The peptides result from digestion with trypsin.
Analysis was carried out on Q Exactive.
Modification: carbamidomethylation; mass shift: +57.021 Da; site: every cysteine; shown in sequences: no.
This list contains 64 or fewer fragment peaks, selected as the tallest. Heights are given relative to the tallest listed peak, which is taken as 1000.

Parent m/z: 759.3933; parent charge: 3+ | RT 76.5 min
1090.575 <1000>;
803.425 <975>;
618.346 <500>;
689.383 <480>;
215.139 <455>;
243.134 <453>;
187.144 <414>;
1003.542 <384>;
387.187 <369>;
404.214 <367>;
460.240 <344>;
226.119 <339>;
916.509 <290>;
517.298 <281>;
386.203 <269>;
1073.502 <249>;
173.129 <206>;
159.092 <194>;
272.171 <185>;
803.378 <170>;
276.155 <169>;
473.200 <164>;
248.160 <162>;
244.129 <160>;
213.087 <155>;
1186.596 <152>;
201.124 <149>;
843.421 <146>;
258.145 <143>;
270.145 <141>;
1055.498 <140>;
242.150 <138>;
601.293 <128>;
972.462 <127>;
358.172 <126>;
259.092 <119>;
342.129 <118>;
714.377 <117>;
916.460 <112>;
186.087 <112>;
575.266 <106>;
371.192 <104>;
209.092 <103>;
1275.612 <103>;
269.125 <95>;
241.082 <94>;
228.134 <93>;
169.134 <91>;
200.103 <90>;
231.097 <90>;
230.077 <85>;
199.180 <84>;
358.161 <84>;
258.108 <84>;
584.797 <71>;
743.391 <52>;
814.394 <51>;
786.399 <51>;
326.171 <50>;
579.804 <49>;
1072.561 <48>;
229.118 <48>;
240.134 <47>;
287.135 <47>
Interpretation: DKNDKLEETISSLNATIQEK
Confidence: very high
Calculated mass: 2275.1543 Da | Precursor mass error: +1.6 ppm | Cleavages seen: 17 of 19 | Observed mass: 2275.158 Da
Labelled peaks: int IS-CO (173.129) | int NA (186.087) | int TI-CO (187.144) | int IS (201.124) | int ET-H2O (213.087) | int TI (215.139) | b2-H2O (226.119) | int LN (228.134) | int ND (230.077) | int ET (231.097) | int EE-H2O (241.082) | int IQ (242.150) | int LE (243.134) | b2 (244.129) | int QE (258.108) | y2-H2O (258.145) | int EE (259.092) | int NAT-H2O (269.125) | y2 (276.155) | int NAT (287.135) | b3 (358.172) | int IQE (371.192) | y3-H2O (386.203) | y3-NH3 (387.187) | y3 (404.214) | b4 (473.200) | y4 (517.298) | b10-H2O 2+ (584.797) | b5 (601.293) | y5 (618.346) | y6 (689.383) | b6 (714.377) | y7-NH3 (786.399) | y7 (803.425) | b7 (843.421) | y8 (916.509) | b8 (972.462) | y9 (1003.542) | b9-H2O (1055.498) | y10-H2O (1072.561) | b9 (1073.502) | y10 (1090.575) | b10 (1186.596)